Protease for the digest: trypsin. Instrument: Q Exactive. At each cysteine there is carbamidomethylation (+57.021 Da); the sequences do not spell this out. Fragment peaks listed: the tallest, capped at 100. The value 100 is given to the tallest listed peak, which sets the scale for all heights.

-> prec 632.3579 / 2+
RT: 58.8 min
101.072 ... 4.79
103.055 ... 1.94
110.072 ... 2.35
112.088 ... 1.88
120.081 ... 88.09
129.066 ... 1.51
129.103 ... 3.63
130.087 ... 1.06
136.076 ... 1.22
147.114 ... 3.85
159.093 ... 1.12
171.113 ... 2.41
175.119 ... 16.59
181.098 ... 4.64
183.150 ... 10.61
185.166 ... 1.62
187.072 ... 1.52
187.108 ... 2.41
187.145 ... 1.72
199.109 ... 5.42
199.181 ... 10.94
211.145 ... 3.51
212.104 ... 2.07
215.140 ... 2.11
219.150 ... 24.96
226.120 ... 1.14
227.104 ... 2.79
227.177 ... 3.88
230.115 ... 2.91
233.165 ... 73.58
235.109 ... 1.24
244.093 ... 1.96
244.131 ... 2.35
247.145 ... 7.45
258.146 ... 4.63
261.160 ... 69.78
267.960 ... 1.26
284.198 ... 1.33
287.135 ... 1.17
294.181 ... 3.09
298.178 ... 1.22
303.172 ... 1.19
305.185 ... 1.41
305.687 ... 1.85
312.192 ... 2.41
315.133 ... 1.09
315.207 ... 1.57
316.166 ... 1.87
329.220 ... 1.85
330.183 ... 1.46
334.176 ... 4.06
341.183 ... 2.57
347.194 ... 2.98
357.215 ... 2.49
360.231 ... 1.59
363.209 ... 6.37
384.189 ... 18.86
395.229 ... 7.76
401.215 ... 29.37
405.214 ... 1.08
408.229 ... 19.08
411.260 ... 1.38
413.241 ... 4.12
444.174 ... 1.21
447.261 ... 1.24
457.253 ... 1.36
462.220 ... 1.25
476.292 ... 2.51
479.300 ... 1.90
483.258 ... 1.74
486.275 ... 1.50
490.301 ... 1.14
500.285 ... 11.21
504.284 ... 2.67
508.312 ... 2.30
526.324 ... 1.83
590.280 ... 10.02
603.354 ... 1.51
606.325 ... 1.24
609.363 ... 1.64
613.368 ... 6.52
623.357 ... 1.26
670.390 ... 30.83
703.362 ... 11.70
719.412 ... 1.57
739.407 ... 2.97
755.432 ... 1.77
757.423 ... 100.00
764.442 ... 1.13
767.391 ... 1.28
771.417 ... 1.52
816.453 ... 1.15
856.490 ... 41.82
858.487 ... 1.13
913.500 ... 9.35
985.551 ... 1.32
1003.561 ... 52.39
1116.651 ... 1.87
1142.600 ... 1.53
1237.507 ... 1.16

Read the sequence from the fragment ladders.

The neutral mass calculated from the precursor m/z 632.3579 and charge 2+ is 1262.701 Da.

Beginning at water plus a proton (19.018), read the y ions from the C-terminus:
y1 175.119: +156.101 = R
y3 401.215: +226.096 = maybe E + P; order not shown
y4 500.285: +99.070 = V
y5 613.368: +113.083 = L/I
y6 670.390: +57.022 = G
y7 757.423: +87.033 = S
y8 856.490: +99.067 = V
y9 1003.561: +147.071 = F
y10 1116.651: +113.090 = L/I
From the last y ion to the intact peptide (MH+): 147.06 = F

Starting from a proton (1.007), the b series reads from the N-terminus:
b2 261.160: +260.153 = maybe F + L/I; order not shown
b3 408.229: +147.069 = F
b? 764.442: +356.213 = an open gap

Combined: FLFVSGLV[226.096 Da]R. These steps give only the mass of each gap. I and L are not distinguished.

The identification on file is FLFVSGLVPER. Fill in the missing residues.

- PE: calculated 226.095, observed 226.096
Total: 1262.702 Da calculated, 1262.701 Da from the precursor.

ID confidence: firm
Peak annotations: 175.119 [y1], 401.215 [y3], 500.285 [y4], 613.368 [y5], 670.390 [y6], 757.423 [y7], 856.490 [y8], 1003.561 [y9], 1116.651 [y10], 261.160 [b2], 408.229 [b3], 764.442 [b7], 287.135 [y2-NH3], 384.189 [y3-NH3], 483.258 [y4-NH3], 739.407 [y7-H2O], 985.551 [y9-H2O], 233.165 [a2], 623.357 [precursor-H2O²⁺], 171.113 [int. GL], 187.108 [int. VS], 199.109 [int. PE-CO], 219.150 [int. FV-CO], 226.120 [int. VSG-H2O], 227.104 [int. PE], 244.131 [int. VSG], 247.145 [int. FV], 258.146 [int. SGL], 316.166 [int. FVS-H2O], 334.176 [int. FVS], 357.215 [int. VSGL], 360.231 [int. LFV], 447.261 [int. LFVS], 112.088 [imm(R-NH3)], 120.081 [imm(F)]